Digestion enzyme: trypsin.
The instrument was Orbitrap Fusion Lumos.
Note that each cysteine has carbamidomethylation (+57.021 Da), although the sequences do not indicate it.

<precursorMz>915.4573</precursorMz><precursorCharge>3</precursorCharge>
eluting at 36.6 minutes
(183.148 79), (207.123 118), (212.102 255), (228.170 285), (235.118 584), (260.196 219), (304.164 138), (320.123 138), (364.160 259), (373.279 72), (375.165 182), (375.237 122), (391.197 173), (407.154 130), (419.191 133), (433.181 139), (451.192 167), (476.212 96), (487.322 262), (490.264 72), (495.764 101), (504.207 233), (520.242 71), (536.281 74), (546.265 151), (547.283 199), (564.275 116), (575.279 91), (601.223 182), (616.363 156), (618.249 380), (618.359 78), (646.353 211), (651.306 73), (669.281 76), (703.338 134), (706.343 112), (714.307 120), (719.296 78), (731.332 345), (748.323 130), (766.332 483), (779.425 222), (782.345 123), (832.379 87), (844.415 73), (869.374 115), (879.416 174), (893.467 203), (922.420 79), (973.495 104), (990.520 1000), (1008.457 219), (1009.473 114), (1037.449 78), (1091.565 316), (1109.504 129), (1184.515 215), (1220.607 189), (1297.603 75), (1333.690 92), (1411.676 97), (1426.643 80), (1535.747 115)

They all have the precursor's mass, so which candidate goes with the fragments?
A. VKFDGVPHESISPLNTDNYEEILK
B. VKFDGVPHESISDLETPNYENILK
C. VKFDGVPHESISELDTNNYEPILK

Choice B, VKFDGVPHESISDLETPNYENILK. Counting the matched b and y ions gives 8 for A, 19 for B and 11 for C.

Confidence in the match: 0.99
Assigned peaks: b2 at 228.170, y2 at 260.196, internal FDG at 320.123, internal PHE at 364.160, y3 at 373.279, internal PNY at 375.165, b3 at 375.237, internal KFD at 391.197, internal NYE at 407.154, internal FDGV at 419.191, internal PHES at 451.192, internal TPNY at 476.212, y4 at 487.322, b4 at 490.264, y8++ at 495.764, internal PNYE at 504.207, b5 at 547.283, internal PHESI at 564.275, y5 at 616.363, internal PNYEN at 618.249, a6 at 618.359, b6 at 646.353, internal PHESIS at 651.306, b13++ at 706.343, internal PNYENI at 731.332, y6 at 779.425, y7 at 893.467, y8-NH3 at 973.495, y8 at 990.520, y9 at 1091.565, y10 at 1220.607, y11 at 1333.690, b13 at 1411.676, y13 at 1535.747